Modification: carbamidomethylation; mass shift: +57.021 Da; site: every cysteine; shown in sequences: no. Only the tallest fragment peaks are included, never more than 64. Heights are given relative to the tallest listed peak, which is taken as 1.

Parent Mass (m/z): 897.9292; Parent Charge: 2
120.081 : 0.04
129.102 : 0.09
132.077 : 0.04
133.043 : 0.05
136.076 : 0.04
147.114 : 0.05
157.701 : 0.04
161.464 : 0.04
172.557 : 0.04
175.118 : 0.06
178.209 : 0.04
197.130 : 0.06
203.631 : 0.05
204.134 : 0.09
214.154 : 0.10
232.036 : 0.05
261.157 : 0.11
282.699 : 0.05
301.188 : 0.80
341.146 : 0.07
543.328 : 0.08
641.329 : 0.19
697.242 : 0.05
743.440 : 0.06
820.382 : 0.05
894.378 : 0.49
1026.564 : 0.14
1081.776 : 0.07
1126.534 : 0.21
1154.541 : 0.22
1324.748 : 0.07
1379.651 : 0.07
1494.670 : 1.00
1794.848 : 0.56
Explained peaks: immonium F at 120.081; y1-18 at 129.102; immonium C(cam) at 133.043; y1 at 147.114; y2 at 204.134; y3 at 301.188; int. PAGD at 341.146; y7 at 641.329; b7 at 894.378; a9 at 1126.534; b9 at 1154.541; b12 at 1379.651; b13 at 1494.670; p at 1794.848
Call: RVCSFEDIFPAGDPGK, 90%
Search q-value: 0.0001
Source protein: Myosin heavy chain 95F isoform X1 (LOC113500466, A0A7E5W9C5)
Taxon: Trichoplusia ni

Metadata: The study covers Spodoptera frugiperda and Trichoplusia ni. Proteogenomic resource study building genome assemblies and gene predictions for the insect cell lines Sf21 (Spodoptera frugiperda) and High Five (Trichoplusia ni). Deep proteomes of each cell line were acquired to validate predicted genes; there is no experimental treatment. Peptides were generated by digestion with trypsin. Multiply charged fragments may be listed at their singly charged m/z, since the data were charge-deconvoluted.